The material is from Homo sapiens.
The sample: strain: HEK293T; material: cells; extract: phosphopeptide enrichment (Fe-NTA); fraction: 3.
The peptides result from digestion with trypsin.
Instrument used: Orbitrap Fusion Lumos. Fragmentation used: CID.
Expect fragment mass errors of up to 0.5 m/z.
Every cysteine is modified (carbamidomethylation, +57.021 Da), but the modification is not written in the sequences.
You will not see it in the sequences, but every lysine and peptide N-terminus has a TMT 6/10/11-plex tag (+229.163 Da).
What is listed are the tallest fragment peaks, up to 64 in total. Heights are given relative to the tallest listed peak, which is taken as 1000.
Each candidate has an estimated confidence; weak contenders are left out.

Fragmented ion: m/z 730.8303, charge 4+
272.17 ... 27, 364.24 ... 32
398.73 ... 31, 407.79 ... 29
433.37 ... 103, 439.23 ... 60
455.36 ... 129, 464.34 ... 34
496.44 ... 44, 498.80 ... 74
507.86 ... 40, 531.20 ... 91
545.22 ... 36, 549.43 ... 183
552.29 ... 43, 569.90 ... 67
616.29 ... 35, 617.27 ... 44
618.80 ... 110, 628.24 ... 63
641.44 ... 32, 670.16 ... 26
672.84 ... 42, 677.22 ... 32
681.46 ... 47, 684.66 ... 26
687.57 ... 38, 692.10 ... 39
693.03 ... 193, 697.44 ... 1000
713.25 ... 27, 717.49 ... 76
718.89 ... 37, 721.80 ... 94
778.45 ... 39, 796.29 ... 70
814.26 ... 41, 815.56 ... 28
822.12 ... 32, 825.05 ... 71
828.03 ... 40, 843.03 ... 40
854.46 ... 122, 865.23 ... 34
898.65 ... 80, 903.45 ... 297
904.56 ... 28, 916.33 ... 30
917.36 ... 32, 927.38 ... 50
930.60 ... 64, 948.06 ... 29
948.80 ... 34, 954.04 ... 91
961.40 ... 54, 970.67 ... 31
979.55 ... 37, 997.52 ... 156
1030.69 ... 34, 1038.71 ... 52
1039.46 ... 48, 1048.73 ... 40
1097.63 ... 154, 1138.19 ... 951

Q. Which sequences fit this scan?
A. EGDPVSLSTPLETEFGS[Phospho]PSELS[Phospho]PR
How sure: near certain, 98%

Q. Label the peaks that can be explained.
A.
mz,ion
272.17,y2
439.23,y3
552.29,y4
865.23,y7
433.37,y7²⁺
618.80,y10²⁺
903.45,y15²⁺
954.04,y16²⁺
997.52,y17²⁺
1097.63,y19²⁺
531.20,b3
628.24,b4
814.26,b6
927.38,b7
569.90,y10-H3PO4²⁺
854.46,y15-H3PO4²⁺
979.55,b17-H3PO4²⁺